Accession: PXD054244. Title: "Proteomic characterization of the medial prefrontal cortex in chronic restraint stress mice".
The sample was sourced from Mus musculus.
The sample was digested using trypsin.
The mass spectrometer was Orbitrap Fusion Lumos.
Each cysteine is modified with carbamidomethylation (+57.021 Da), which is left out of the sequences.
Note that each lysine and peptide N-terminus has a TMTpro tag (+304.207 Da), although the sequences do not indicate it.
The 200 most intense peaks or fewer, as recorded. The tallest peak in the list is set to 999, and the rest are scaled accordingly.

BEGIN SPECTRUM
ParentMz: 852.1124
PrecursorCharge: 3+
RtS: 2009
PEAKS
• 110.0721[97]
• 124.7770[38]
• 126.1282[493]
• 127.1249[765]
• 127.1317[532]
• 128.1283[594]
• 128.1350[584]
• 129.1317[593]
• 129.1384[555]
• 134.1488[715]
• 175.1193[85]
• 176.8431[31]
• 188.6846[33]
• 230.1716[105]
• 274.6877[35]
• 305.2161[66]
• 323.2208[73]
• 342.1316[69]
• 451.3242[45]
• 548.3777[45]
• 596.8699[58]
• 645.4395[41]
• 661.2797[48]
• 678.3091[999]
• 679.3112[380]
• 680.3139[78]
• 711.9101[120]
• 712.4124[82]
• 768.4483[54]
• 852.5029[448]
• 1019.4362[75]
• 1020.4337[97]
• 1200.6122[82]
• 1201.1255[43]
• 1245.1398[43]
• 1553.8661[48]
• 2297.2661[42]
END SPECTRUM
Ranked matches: {"TKGPAETELPEDPSMMGR": 0.90}
Chemical formula: C96[13C]14H182N24[15N]4O36S2
Calculated mass: 2553.3064 Da
Share of listed intensity explained: 84%
Bonds covered: 5 of 17
Protein: Potassium voltage-gated channel subfamily KQT member 2 (Kcnq2, Q9Z351)
Protein's organism: Mus musculus
Identified fragments:
mz,ion
175.1193,y1
678.3091,y6
1019.4362,y9
596.8699,b6++
711.9101,b8++
768.4483,b9++
661.2797,y6-NH3
342.1316,internal PED
305.2161,intact tag
126.1282,reporter ion
127.1249,reporter ion
127.1317,reporter ion
128.1283,reporter ion
128.1350,reporter ion
129.1317,reporter ion
129.1384,reporter ion
134.1488,reporter ion
679.3112,y6 isotope
680.3139,y6 2nd isotope
712.4124,b8++ isotope